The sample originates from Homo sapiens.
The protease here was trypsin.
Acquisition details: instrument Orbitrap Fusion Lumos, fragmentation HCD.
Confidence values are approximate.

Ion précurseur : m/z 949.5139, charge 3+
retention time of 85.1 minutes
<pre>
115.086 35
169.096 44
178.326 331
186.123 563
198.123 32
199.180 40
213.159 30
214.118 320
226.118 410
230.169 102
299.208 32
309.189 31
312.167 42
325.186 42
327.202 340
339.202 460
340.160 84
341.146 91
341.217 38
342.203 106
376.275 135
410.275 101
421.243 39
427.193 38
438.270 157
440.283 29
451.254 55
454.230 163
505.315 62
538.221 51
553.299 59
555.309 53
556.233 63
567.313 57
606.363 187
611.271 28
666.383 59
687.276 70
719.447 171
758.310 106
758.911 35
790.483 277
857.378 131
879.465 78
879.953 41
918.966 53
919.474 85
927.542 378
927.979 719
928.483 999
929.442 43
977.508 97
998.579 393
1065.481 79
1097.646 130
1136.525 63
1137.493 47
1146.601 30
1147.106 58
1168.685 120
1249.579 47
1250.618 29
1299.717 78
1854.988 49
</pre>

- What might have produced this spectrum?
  {"NVLLDPQLVPGGGASEMAVAHALTEK(+229.16)": "99%"}

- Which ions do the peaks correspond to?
  a2 (186.123), internal PQ-CO (198.123), internal VL (213.159), b2 (214.118), internal PQ (226.118), cleaved tag (230.169), a3 (299.208), b3-H2O (309.189), b3 (327.202), internal PQL (339.202), internal PGGGA (340.160), internal DPQ (341.146), internal QLV (341.217), internal LLD (342.203), y1 (376.275), internal PGGGAS (427.193), internal PQLV (438.270), b4 (440.283), internal LDPQ (454.230), y2 (505.315), b5 (555.309), y3 (606.363), y4 (719.447), y5 (790.483), y17-H2O²⁺ (918.966), y17-NH3²⁺ (919.474), y6 (927.542), y17²⁺ (927.979), y17²⁺ iso1 (928.483), y18²⁺ (977.508), y7 (998.579), y8 (1097.646), y21²⁺ (1146.601), y21²⁺ iso1 (1147.106), y9 (1168.685), y10 (1299.717)

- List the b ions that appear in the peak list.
  b2, b3, b4 and b5.

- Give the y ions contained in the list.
  y1, y2, y3, y4, y5, y6, y7, y8, y9, y10, y17, y18 and y21.